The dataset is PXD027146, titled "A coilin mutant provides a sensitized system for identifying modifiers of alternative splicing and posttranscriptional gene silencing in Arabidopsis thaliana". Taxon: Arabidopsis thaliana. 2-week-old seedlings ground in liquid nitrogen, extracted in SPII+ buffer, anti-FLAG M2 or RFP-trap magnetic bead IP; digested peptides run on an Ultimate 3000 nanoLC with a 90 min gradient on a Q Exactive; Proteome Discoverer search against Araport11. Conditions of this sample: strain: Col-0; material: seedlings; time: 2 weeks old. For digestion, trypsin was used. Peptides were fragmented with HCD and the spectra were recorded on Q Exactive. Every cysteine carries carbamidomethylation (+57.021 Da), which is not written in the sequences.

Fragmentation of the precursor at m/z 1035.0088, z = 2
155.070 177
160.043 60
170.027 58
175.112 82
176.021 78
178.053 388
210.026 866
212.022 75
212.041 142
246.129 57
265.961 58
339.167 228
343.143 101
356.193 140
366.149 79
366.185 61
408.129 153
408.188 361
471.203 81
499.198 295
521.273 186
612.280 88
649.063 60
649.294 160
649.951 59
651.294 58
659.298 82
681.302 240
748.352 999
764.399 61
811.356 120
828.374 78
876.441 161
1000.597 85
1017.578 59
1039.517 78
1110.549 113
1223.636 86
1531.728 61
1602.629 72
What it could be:
1) (pyro)-QVQCISFIAYKPPSFTEA [0.99]
Modifications: cyclisation to pyroglutamate on the N-terminus | Molecular formula: C96H141N21O28S | Theoretical neutral mass: 2067.9976 Da | Precursor mass error: +2.6 ppm | Bonds covered: 9 of 17 | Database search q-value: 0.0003 | Neutral mass: 2068.003 Da | Order taken from the database: Q1-Q3, S6-F7, P13-A18
Interpreted peaks: 748.352: y(7); 499.198: b(4); 681.302: b(6)-H2O; 339.167: b(3); 876.441: y(8); 1110.549: y(10); 612.280: b(5); 1223.636: y(11); 471.203: a(4); 828.374: b(7)-H2O; 1039.517: y(9); 651.294: y(6)